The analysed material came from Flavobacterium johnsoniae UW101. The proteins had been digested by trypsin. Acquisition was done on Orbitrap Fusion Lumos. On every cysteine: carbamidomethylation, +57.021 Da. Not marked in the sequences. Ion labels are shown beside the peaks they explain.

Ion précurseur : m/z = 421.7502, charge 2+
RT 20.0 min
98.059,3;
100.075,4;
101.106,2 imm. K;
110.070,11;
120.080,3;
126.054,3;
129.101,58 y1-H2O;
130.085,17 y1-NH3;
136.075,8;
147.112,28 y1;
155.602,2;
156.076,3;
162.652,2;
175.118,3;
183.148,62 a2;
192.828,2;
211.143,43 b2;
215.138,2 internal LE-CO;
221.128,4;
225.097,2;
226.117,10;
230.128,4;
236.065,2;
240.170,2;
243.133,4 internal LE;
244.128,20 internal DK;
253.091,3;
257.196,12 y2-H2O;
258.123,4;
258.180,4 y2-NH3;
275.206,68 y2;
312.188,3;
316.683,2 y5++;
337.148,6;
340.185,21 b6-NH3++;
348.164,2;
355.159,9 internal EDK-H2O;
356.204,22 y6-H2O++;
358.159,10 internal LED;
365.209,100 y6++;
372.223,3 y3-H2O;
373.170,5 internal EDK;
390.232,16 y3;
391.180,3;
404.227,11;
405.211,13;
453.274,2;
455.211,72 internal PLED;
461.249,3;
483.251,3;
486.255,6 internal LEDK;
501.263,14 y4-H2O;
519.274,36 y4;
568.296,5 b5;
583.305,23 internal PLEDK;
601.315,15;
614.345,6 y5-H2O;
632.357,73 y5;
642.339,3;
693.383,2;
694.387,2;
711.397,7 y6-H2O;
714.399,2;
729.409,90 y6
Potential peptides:
- IPLEDKK 99%
Mods: none; Molecular formula: C38H67N9O12; Calculated monoisotopic mass: 841.4909 Da; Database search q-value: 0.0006; Source protein: Dihydroorotase, multifunctional complex type (Fjoh_0553, A5FMI4)